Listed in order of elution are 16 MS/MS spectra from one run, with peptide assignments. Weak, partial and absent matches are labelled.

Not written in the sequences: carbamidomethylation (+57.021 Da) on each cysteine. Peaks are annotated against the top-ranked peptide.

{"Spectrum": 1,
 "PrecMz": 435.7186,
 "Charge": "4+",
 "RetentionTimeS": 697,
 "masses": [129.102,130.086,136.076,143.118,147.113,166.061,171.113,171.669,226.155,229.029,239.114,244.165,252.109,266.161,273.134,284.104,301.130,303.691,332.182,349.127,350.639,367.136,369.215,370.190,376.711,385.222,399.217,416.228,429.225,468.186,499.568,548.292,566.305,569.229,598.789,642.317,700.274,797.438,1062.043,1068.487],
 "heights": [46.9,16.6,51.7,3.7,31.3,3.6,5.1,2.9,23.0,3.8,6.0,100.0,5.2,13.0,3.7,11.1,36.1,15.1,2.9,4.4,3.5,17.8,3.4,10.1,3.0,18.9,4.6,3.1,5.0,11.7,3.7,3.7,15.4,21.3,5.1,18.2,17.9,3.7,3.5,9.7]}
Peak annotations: 129.102 = y(1)-H2O | 130.086 = y(1)-NH3 | 136.076 = Y immonium | 143.118 = int(GL-CO) | 147.113 = y(1) | 171.113 = int(GL) | 226.155 = y(2)-H2O | 239.114 = int(TH) | 244.165 = y(2) | 252.109 = int(HN) | 266.161 = int(HK) | 273.134 = a(2) | 301.130 = b(2) | 367.136 = int(HND) | 369.215 = int(PTGL) | 399.217 = b(7) 2+ | 429.225 = b(3) | 468.186 = int(THND) | 499.568 = b(13) 3+ | 598.789 = y(11)-H2O 2+ | 797.438 = b(7)
Peptide call: YHKPTGLMTTHNDPK (0.90)
Elemental formula: C76H118N22O23S; Precursor error: -0.5 ppm; From protein: Pseudouridine synthase (CCNA_00230, A0A0H3C6A3); Taxon: Caulobacter vibrioides

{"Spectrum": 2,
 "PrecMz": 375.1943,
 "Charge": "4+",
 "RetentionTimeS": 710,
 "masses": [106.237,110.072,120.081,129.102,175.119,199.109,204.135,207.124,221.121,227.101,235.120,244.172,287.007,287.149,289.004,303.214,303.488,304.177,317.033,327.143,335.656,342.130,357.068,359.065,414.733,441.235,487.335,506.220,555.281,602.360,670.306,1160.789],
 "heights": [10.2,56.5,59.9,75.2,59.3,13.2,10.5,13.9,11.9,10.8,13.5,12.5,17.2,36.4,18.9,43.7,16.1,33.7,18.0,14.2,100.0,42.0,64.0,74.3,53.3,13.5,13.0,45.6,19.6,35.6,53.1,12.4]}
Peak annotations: 110.072 = H immonium | 120.081 = F immonium | 175.119 = y(1) | 199.109 = int(PE-CO) | 221.121 = b(3) 2+ | 227.101 = int(PE) | 244.172 = y(4) 2+ | 287.149 = b(2)-NH3 | 303.214 = y(2) | 304.177 = b(2) | 327.143 = b(5)-NH3 2+ | 335.656 = b(5) 2+ | 342.130 = int(DPE) | 414.733 = y(7) 2+ | 441.235 = b(3) | 487.335 = y(4) | 506.220 = b(8) 2+ | 555.281 = b(4) | 602.360 = y(5) | 670.306 = b(5)
Peptide call: FRHNDPEDLAKR (0.99)
Elemental formula: C64H100N22O20; Precursor error: -0.2 ppm; From protein: Serine palmitoyltransferase (spt, A0A0H3C7E9); Taxon: Caulobacter vibrioides

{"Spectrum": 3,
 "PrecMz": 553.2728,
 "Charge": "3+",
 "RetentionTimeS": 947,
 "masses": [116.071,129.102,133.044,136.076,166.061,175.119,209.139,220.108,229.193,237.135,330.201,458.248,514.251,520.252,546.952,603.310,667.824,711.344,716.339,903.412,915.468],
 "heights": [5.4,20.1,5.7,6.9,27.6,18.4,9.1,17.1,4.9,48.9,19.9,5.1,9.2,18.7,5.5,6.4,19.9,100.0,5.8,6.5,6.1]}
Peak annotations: 133.044 = C(cam) immonium | 175.119 = y(1) | 209.139 = a(2) | 237.135 = b(2) | 330.201 = y(6) 2+ | 458.248 = y(4)-NH3 | 520.252 = y(14) 3+ | 603.310 = y(11) 2+ | 667.824 = y(12) 2+ | 711.344 = y(13) 2+ | 915.468 = y(9)-NH3
Peptide call: VHSECLTGDALGSRR (0.90)
Elemental formula: C66H112N24O24S; Precursor error: -2.2 ppm; From protein: Multifunctional fusion protein (ribA, A0A0H3C6U2); Taxon: Caulobacter vibrioides

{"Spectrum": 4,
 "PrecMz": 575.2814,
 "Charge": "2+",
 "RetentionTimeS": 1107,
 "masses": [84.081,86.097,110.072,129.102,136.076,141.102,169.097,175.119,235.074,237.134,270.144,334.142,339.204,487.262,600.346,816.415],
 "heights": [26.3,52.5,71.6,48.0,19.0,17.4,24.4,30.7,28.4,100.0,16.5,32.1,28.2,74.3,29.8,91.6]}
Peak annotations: 86.097 = L/I immonium | 175.119 = y(1) | 235.074 = b(2) | 270.144 = b(3)-CH4SO | 334.142 = b(3) | 487.262 = y(4) | 600.346 = y(5) | 816.415 = y(7)
Peptide call: M(ox)SVSEIPTNR (0.99)
Elemental formula: C46H80N14O18S; Precursor error: -1.2 ppm; From protein: Protein translocase subunit SecA (secA, B8H392); Taxon: Caulobacter vibrioides

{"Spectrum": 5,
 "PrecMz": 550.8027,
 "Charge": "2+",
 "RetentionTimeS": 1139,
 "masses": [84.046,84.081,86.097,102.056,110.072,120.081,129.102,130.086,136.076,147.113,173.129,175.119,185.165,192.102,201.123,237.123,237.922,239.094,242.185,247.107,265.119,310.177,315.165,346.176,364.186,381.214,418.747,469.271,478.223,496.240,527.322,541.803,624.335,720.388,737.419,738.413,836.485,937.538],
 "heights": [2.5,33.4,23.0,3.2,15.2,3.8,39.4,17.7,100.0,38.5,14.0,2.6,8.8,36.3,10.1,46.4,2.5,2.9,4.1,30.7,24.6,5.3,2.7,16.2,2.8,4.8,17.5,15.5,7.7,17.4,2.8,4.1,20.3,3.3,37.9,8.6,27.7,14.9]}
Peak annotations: 84.081 = K-NH3 immonium | 86.097 = L/I immonium | 129.102 = y(1)-H2O | 130.086 = y(1)-NH3 | 136.076 = Y immonium | 147.113 = y(1) | 173.129 = int(TV-CO) | 201.123 = int(TV) | 237.123 = a(2) | 242.185 = int(LK) | 247.107 = b(2)-H2O | 265.119 = b(2) | 310.177 = y(2) | 315.165 = int(KDA) | 346.176 = b(3)-H2O | 364.186 = b(3) | 381.214 = y(3) | 418.747 = y(7) 2+ | 469.271 = y(8) 2+ | 496.240 = y(4) | 541.803 = precursor-H2O 2+ | 624.335 = y(5) | 720.388 = b(6) | 737.419 = y(6) | 836.485 = y(7) | 937.538 = y(8)
Peptide call: YTVLKDAYK (0.99)
Elemental formula: C52H81N11O15; Precursor error: -0.5 ppm; From protein: CTP synthase (pyrG, B8GW64); Taxon: Caulobacter vibrioides

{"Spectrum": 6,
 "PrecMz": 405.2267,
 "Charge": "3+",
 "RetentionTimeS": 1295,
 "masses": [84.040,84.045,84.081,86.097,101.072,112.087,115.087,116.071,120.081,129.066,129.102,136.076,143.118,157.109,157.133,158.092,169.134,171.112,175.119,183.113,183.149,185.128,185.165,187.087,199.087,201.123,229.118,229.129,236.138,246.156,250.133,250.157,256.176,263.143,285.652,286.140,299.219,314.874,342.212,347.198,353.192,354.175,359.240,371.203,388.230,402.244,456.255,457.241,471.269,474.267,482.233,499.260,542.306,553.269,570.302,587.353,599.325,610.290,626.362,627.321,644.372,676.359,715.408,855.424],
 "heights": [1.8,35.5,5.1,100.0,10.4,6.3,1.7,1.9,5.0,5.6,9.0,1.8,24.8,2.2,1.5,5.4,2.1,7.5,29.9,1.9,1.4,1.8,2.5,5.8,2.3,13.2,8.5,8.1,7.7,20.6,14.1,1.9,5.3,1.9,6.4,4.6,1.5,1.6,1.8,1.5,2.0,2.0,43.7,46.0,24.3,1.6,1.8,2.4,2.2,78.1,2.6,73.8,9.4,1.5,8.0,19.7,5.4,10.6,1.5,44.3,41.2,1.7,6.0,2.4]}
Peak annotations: 84.045 = Q-NH3 immonium | 86.097 = L/I immonium | 101.072 = Q immonium | 112.087 = R-NH3 immonium | 129.066 = int(AG) | 143.118 = int(GL-CO) | 157.109 = y(1)-H2O | 157.133 = int(LA-CO) | 158.092 = y(1)-NH3 | 171.112 = int(GL) | 175.119 = y(1) | 185.128 = int(LA) | 201.123 = int(LD-CO) | 229.118 = int(LD) | 229.129 = y(2)-NH3 | 246.156 = y(2) | 250.133 = b(4) 2+ | 256.176 = b(2) | 285.652 = b(5) 2+ | 286.140 = int(GLD) | 342.212 = y(3)-NH3 | 353.192 = b(3)-H2O | 354.175 = b(3)-NH3 | 359.240 = y(3) | 371.203 = b(3) | 456.255 = y(4)-H2O | 457.241 = y(4)-NH3 | 471.269 = a(4) | 474.267 = y(4) | 482.233 = b(4)-NH3 | 499.260 = b(4) | 542.306 = a(5) | 553.269 = b(5)-NH3 | 570.302 = b(5) | 587.353 = y(5) | 599.325 = a(6) | 610.290 = b(6)-NH3 | 626.362 = y(6)-H2O | 627.321 = b(6) | 644.372 = y(6) | 715.408 = y(7) | 855.424 = b(8)
Peptide call: RVDQAGLDLAR (0.99)
Elemental formula: C50H88N18O17; Precursor error: +0.6 ppm; From protein: Intermediate filament-like cell shape determinant creS (creS, A0A0H3CD98); Taxon: Caulobacter vibrioides

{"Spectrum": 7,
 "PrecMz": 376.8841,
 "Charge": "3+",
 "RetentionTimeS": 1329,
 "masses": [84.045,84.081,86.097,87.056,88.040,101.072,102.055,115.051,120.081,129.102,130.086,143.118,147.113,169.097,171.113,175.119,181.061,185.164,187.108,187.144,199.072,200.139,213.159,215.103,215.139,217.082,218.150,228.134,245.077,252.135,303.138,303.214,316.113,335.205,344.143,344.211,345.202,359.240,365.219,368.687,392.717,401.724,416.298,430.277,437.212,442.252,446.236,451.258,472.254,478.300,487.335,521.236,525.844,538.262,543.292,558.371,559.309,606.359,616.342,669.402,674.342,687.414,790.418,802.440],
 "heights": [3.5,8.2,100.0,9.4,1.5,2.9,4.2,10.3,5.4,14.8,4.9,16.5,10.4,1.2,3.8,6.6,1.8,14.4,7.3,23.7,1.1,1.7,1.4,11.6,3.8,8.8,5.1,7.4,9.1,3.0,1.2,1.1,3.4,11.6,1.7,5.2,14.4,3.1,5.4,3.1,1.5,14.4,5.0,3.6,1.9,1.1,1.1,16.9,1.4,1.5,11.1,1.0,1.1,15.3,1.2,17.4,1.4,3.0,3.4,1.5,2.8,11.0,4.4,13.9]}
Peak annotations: 84.045 = E-H2O immonium | 84.081 = K-NH3 immonium | 86.097 = L/I immonium | 87.056 = a(2) | 88.040 = D immonium | 102.055 = E immonium | 115.051 = b(2) | 129.102 = y(1)-H2O | 130.086 = y(1)-NH3 | 143.118 = int(GL-CO) | 147.113 = y(1) | 171.113 = int(GL) | 185.164 = int(LV-CO) | 187.108 = int(VD-CO) | 200.139 = a(3) | 213.159 = int(LV) | 215.103 = int(VD) | 217.082 = int(DE-CO) | 228.134 = b(3) | 245.077 = int(DE) | 303.214 = y(2) | 316.113 = int(DEA) | 335.205 = y(6)-H2O 2+ | 344.143 = int(VDE) | 344.211 = y(6) 2+ | 392.717 = y(7)-H2O 2+ | 401.724 = y(7) 2+ | 416.298 = y(3) | 442.252 = y(8)-H2O 2+ | 451.258 = y(8) 2+ | 487.335 = y(4) | 558.371 = y(5) | 669.402 = y(6)-H2O | 687.414 = y(6) | 802.440 = y(7)
Peptide call: GGLVDEAALRK (0.99)
Elemental formula: C48H85N15O16; Precursor error: +0.5 ppm; From protein: D-3-phosphoglycerate dehydrogenase (CCNA_03322, A0A0H3CCT7); Taxon: Caulobacter vibrioides

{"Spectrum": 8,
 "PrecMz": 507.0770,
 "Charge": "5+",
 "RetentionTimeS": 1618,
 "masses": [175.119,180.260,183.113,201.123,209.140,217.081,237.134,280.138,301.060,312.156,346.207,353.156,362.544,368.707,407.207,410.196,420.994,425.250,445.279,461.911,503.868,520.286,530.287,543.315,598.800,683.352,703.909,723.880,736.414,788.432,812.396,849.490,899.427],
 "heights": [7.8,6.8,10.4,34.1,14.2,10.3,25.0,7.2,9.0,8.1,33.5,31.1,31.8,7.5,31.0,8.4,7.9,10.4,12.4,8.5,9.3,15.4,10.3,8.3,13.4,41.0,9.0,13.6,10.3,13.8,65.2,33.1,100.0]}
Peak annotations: 280.138 = int(AAH) | 346.207 = y(3) | 353.156 = b(7) 2+ | 362.544 = y(10) 3+ | 368.707 = y(7) 2+ | 425.250 = y(8) 2+ | 445.279 = y(4) | 543.315 = y(10) 2+ | 598.800 = b(12) 2+ | 703.909 = y(13) 2+ | 723.880 = b(14) 2+ | 736.414 = y(7) | 849.490 = y(8)
Peptide call: SNHSAAHLVHAALHHVLGPHVAQK (0.90)
Elemental formula: C112H175N39O29; Precursor error: +2.7 ppm; From protein: Alanine--tRNA ligase (alaS, Q9A5C1); Taxon: Caulobacter vibrioides
Apparently also in the isolation window: ISEYIMTR (2+, m/z 506.76): 175.119 = y(1) | 201.123 = b(2) | 407.207 = y(3) | 683.352 = y(5) | 812.396 = y(6) | 899.427 = y(7)

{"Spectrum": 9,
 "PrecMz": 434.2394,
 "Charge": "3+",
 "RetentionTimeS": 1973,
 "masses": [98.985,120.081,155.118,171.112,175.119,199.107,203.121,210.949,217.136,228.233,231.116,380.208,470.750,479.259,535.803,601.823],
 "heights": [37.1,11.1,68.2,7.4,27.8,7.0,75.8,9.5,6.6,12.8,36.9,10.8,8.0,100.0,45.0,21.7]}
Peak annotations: 171.112 = int(LG) | 175.119 = y(1) | 199.107 = int(PT) | 203.121 = a(2) | 231.116 = b(2) | 380.208 = y(6) 2+ | 470.750 = y(8)-NH3 2+ | 479.259 = y(8) 2+ | 535.803 = y(9) 2+
Peptide call: VMLPTLGEERR (0.90)
Elemental formula: C55H97N17O17S; Precursor error: -0.4 ppm; From protein: Lysine--tRNA ligase (lysS, B8GXH3); Taxon: Caulobacter vibrioides

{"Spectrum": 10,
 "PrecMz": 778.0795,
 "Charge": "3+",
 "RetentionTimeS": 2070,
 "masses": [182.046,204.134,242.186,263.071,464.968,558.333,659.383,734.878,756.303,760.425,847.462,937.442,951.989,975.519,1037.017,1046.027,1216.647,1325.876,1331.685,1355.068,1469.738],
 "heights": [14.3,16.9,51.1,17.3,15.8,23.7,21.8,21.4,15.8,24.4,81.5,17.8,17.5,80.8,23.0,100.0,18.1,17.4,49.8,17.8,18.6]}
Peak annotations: 242.186 = b(2) | 558.333 = y(6) | 659.383 = y(7) | 734.878 = y(14) 2+ | 760.425 = y(8) | 847.462 = y(9) | 951.989 = y(18) 2+ | 975.519 = y(10) | 1037.017 = y(20)-H2O 2+ | 1046.027 = y(20) 2+ | 1331.685 = y(13)
Peptide call: IKTSYGTLHDQLQSTTGGVLGR (0.90)
Elemental formula: C100H166N30O34; Precursor error: -0.7 ppm; From protein: Peptidase, M16 family (CCNA_02721, A0A0H3CCX1); Taxon: Caulobacter vibrioides

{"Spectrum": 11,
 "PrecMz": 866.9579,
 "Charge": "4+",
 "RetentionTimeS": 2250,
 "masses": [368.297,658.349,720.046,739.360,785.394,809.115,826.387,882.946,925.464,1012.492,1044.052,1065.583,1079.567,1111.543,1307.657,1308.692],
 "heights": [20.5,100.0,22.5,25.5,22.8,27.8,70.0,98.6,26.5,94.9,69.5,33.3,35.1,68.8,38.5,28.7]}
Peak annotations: 720.046 = b(23) 3+ | 739.360 = y(7) | 785.394 = b(9) | 809.115 = y(24) 3+ | 826.387 = y(8) | 882.946 = b(19) 2+ | 925.464 = y(9) | 1012.492 = y(10) | 1044.052 = b(22) 2+ | 1079.567 = b(23) 2+ | 1111.543 = y(11) | 1307.657 = y(13)
Peptide call: RVGDGSAAATPGTLDRPAAPPKAPVVSVSYMGAAAR (0.90)
Elemental formula: C149H246N46O47S; Precursor error: +0.9 ppm; From protein: DNA polymerase I (polA, A0A0H3CCK5); Taxon: Caulobacter vibrioides

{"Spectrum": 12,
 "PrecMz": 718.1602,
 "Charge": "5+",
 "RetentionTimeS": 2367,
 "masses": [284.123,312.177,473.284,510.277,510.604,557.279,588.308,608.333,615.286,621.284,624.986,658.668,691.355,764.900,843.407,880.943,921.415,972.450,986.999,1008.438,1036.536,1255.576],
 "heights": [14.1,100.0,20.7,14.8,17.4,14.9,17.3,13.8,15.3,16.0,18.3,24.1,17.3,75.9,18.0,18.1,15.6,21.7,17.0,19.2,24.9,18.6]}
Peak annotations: 284.123 = int(PEG) | 312.177 = y(2) | 510.277 = y(15) 3+ | 615.286 = b(6) | 621.284 = y(5) | 691.355 = y(21) 3+ | 764.900 = y(15) 2+ | 843.407 = b(8) | 972.450 = b(9) | 986.999 = y(20) 2+ | 1036.536 = y(21) 2+ | 1255.576 = b(12)
Peptide call: ACGVQVVEEPEGFIVTGTGQPPKGGATVVTHGDHR (0.90)
Elemental formula: C154H244N46O51S; Precursor error: +0.3 ppm; From protein: 3-phosphoshikimate 1-carboxyvinyltransferase (aroA, B8H6A8); Taxon: Caulobacter vibrioides

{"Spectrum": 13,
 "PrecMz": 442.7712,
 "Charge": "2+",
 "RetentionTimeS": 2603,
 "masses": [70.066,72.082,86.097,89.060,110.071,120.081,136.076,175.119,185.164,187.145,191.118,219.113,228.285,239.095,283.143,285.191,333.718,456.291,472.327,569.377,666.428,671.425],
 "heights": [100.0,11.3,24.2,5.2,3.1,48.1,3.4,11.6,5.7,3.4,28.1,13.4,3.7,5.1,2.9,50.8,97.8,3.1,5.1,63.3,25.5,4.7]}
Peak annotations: 70.066 = P immonium | 86.097 = L/I immonium | 120.081 = F immonium | 175.119 = y(1) | 191.118 = a(2) | 219.113 = b(2) | 285.191 = y(5) 2+ | 333.718 = y(6) 2+ | 472.327 = y(4) | 569.377 = y(5) | 666.428 = y(6)
Peptide call: FAPPALLR (0.99)
Elemental formula: C43H69N11O9; Precursor error: -0.1 ppm; From protein: Multifunctional fatty acid oxidation complex subunit alpha FadJ (CCNA_00074, A0A0H3C4F3); Taxon: Caulobacter vibrioides

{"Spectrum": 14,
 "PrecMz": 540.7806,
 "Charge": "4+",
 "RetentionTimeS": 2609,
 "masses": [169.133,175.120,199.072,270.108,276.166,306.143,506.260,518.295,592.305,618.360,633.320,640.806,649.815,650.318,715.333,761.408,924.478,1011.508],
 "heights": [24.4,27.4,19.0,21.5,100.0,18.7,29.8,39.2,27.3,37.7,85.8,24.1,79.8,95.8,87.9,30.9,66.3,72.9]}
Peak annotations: 175.120 = y(1) | 276.166 = y(2) | 306.143 = int(SAF) | 506.260 = y(8) 2+ | 518.295 = y(4) | 592.305 = y(10) 2+ | 618.360 = b(6) | 633.320 = y(5) | 640.806 = y(11)-H2O 2+ | 649.815 = y(11) 2+ | 650.318 = y(11) 2+ iso1 | 715.333 = y(12) 2+ | 761.408 = y(6) | 924.478 = y(7) | 1011.508 = y(8)
Peptide call: LKSAFALMDTASYKDIETR (0.99)
Elemental formula: C95H154N24O31S; Precursor error: +0.0 ppm; From protein: Conserved hypothetical membrane protein (CCNA_01724, A0A0H3C8N5); Taxon: Caulobacter vibrioides

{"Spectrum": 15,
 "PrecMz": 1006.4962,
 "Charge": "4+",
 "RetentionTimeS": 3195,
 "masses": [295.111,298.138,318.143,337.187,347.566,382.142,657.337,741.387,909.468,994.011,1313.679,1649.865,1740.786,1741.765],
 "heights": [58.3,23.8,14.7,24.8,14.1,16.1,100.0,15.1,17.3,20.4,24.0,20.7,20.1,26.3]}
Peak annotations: 295.111 = b(2) | 298.138 = int(PAE) | 318.143 = b(3)-CH4SO | 337.187 = int(PAPA) | 382.142 = b(3) | 657.337 = y(12) 2+ | 741.387 = y(14) 2+ | 909.468 = y(18) 2+ | 1313.679 = y(12) | 1649.865 = y(16) | 1740.786 = b(16)
Peptide call: M(ox)FSPFAYVRPEDAAAAPAEPAPAPAPAPPSDDSLADLKR (0.60)

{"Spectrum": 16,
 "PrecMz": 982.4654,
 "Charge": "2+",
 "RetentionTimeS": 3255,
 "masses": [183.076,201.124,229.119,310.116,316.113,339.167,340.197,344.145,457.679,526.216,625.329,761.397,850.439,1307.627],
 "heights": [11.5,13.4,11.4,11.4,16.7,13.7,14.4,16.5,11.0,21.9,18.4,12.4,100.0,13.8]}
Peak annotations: 183.076 = b(2)-H2O | 201.124 = int(DL-CO) | 229.119 = int(DL) | 310.116 = int(GDH) | 316.113 = b(3) | 340.197 = y(3) | 344.145 = int(DLD) | 526.216 = b(5)-H2O | 625.329 = y(6) | 850.439 = y(8) | 1307.627 = y(13)
Peptide call: EADLDLDADGVPQLGDHLA (0.90)
Elemental formula: C83H130N22O33; Precursor error: -0.4 ppm; From protein: Conserved hypothetical cytosolic protein (CCNA_00561, A0A0H3C640); Taxon: Caulobacter vibrioides

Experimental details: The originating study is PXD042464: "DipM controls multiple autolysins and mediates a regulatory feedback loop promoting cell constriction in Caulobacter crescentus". Organism of origin: Caulobacter vibrioides. Sample conditions: strain: NA1000 derivative; material: cells; extract: anti-FLAG co-immunoprecipitation after formaldehyde crosslinking. Proteins were digested with trypsin. The mass spectrometer used was Q Exactive Plus, with HCD as the fragmentation method.